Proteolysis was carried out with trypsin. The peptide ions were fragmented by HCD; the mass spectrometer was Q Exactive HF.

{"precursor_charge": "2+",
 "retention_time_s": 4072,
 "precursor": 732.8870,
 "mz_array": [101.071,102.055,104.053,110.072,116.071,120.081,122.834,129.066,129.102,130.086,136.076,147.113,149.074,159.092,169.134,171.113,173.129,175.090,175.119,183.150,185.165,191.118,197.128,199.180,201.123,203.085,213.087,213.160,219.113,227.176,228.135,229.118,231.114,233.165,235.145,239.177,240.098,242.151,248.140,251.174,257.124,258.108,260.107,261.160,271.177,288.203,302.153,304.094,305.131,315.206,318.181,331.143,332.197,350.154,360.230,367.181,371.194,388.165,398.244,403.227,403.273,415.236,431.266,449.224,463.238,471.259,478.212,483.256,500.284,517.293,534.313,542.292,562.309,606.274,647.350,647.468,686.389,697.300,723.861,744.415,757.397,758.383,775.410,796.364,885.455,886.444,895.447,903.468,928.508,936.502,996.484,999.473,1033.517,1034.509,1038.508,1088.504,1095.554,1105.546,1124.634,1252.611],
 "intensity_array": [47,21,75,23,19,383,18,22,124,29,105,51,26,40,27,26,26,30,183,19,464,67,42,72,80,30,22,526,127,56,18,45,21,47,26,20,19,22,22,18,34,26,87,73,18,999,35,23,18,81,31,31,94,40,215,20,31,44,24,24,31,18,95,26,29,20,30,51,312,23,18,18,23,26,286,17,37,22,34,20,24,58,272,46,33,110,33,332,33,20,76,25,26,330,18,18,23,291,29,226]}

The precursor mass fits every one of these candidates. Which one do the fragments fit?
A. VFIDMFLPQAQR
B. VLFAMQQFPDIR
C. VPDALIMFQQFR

Option B: VLFAMQQFPDIR.

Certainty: 0.99
Labelled peaks: immonium Q at 101.071, immonium M at 104.053, immonium F at 120.081, int AM-CO at 175.090, y(1) at 175.119, a(2) at 185.165, int FA-CO at 191.118, int DI-CO at 201.123, int AM at 203.085, int PD at 213.087, b(2) at 213.160, int FA at 219.113, int DI at 229.118, int LF-CO at 233.165, int QQ at 257.124, int MQ at 260.107, int LF at 261.160, y(2)-NH3 at 271.177, y(2) at 288.203, int AMQ at 331.143, int LFA at 332.197, int FAM at 350.154, b(3) at 360.230, int MQQ at 388.165, y(3) at 403.227, a(4) at 403.273, b(4) at 431.266, int LFAM at 463.238, int FAMQ at 478.212, y(4)-NH3 at 483.256, y(4) at 500.284, a(5) at 534.313, b(5) at 562.309, y(5) at 647.350, y(6)-H2O at 757.397, y(6)-NH3 at 758.383, y(6) at 775.410, y(7)-H2O at 885.455, y(7)-NH3 at 886.444, y(7) at 903.468, y(8) at 1034.509, y(9) at 1105.546, y(10) at 1252.611
Probable second peptide in the scan: LGAEVTVVEFMDR, charge 2, m/z 733.37; its peaks: b(2) at 171.113, b(3) at 242.151, b(4) at 371.194, y(5) at 697.300, y(6) at 796.364, y(8) at 996.484, y(9) at 1095.554